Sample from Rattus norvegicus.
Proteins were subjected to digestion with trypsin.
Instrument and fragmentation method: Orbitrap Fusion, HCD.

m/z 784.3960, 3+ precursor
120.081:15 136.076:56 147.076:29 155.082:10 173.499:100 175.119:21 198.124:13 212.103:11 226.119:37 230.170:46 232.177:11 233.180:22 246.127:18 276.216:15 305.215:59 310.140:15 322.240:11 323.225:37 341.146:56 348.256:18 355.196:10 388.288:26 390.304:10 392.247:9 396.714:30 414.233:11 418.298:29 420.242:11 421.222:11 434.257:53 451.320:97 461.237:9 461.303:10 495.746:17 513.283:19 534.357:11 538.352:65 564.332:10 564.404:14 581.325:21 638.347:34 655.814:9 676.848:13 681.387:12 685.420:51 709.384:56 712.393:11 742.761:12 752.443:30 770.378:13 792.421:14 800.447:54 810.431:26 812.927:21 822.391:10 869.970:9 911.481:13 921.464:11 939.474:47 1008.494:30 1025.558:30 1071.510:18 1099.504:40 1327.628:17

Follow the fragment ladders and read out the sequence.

Given a precursor m/z of 784.3960 and a charge of 3+, the neutral mass equals 2350.166 Da.

y ions, from the C-terminus, starting at water plus a proton (19.018):
y1 451.320: +432.302 = K(+304.21)
y2 538.352: +87.032 = S
y3 685.420: +147.068 = F
y4 800.447: +115.027 = D
y6 1025.558: +225.111 = possibly P + Q (order not shown)
Last y ion to whole peptide (MH+): 1325.62 = a gap of unknown composition

b ladder, read from the N-terminal end, beginning with a proton (1.007):
b1 434.257: +433.250 = E with the terminal +304.21
b2 581.325: +147.068 = F
b3 638.347: +57.022 = G
b4 709.384: +71.037 = A
b5 810.431: +101.047 = T
b6 939.474: +129.043 = E
b7 1099.504: +160.030 = C(+57.02)

The complement of y 1025.558 lies 227.12 from b 1099.504: possibly A + R, or L/I + N, or Q + V (order not shown)

What the steps support is (tmtpro)-EFGATEC(cam)[gap 227.12][gap 225.111]DFSK(tmtpro); they leave the rest open.

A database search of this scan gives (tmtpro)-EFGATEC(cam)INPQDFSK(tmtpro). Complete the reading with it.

IN accounts for the 227.12 gap (calc. 227.127).
PQ accounts for the 225.111 gap (calc. 225.111).
Calculated mass 2350.176 Da; observed 2350.166 Da.

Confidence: near certain
Ion assignments: 451.320: y1+, 538.352: y2+, 685.420: y3+, 800.447: y4+, 1025.558: y6+, 513.283: y6++, 434.257: b1+, 581.325: b2+, 638.347: b3+, 709.384: b4+, 810.431: b5+, 939.474: b6+, 1099.504: b7+, 911.481: y5-NH3+, 792.421: b5-H2O+, 921.464: b6-H2O+, 681.387: a4+, 1071.510: a7+, 341.146: PQD internal, 120.081: imm. F, 305.215: whole tag